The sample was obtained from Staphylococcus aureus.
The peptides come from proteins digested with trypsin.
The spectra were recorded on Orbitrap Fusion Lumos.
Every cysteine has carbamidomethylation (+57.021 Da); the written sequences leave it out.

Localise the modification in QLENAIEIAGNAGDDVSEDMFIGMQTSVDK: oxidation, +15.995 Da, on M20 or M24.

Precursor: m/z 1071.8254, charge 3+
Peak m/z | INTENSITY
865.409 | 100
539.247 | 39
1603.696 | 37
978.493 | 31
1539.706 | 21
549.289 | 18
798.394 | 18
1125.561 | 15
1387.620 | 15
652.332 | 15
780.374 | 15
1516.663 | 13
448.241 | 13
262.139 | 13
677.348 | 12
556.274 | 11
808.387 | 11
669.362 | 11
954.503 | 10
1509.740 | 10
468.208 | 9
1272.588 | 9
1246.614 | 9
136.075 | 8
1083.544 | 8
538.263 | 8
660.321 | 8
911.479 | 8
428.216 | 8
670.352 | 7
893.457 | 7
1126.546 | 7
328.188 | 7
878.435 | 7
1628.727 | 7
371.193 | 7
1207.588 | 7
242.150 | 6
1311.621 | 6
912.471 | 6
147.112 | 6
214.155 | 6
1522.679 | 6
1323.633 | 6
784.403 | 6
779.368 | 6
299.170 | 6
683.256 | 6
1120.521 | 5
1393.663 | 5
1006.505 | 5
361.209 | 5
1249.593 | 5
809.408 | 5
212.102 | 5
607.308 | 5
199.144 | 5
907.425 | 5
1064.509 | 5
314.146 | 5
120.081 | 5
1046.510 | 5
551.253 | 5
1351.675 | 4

The site is M20, that is, QLENAIEIAGNAGDDVSEDM[+15.9949]FIGMQTSVDK. A modification at M20 accounts for y8 at 865.409, y9 at 978.493 and y10 at 1125.561, whereas one at M24 does not.

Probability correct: 99%
Assigned peaks: 865.409 y8; 539.247 b5-NH3; 1603.696 y14; 978.493 y9; 1539.706 y14-CH4SO; 549.289 y5; 798.394 b7; 1125.561 y10; 1387.620 y12; 652.332 b6-NH3; 1516.663 y13; 448.241 y4; 262.139 y2; 677.348 y6; 556.274 b5; 808.387 y7; 669.362 b6; 468.208 b4-NH3; 1272.588 y11; 538.263 b5-H2O; 660.321 y6-NH3; 911.479 b8; 428.216 internal LENA; 371.193 b3; 1207.588 b12-NH3; 242.150 b2; 147.112 y1; 214.155 a2; 1323.633 y12-CH4SO; 299.170 internal NAI; 361.209 y3; 314.146 internal AGNA; 120.081 immonium F